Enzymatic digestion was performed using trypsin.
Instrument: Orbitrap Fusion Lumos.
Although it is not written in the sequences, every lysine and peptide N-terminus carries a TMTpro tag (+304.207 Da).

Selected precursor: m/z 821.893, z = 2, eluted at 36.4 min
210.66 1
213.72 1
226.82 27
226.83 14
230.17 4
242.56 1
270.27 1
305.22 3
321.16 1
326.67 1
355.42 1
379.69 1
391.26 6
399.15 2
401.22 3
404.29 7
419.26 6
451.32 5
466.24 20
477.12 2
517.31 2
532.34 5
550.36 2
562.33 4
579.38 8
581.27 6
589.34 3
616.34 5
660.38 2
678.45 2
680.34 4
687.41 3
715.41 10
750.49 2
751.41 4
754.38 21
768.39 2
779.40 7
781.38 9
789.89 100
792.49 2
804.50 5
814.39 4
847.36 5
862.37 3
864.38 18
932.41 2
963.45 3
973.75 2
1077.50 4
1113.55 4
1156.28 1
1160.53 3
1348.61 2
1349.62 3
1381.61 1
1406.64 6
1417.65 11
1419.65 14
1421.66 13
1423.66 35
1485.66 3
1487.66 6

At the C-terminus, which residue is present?
Arginine (R)

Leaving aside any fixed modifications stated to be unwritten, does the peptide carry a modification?
Yes, report oxidation on M2.

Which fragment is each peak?
466.24 = y3; 581.27 = y4; 864.38 = y7; 963.45 = y8; 1077.50 = y9; 419.26 = b1; 680.34 = b3; 779.40 = b4; 321.16 = y2-NH3; 847.36 = y7-NH3; 616.34 = b3-CH4SO; 715.41 = b4-CH4SO; 1113.55 = b8-CH4SO; 1160.53 = b8-NH3; 391.26 = a1; 751.41 = a4; 789.89 = precursor-CH4SO++; 305.22 = tag ion

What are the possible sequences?
1. NM[Oxidation]NVPGEDQYR	99%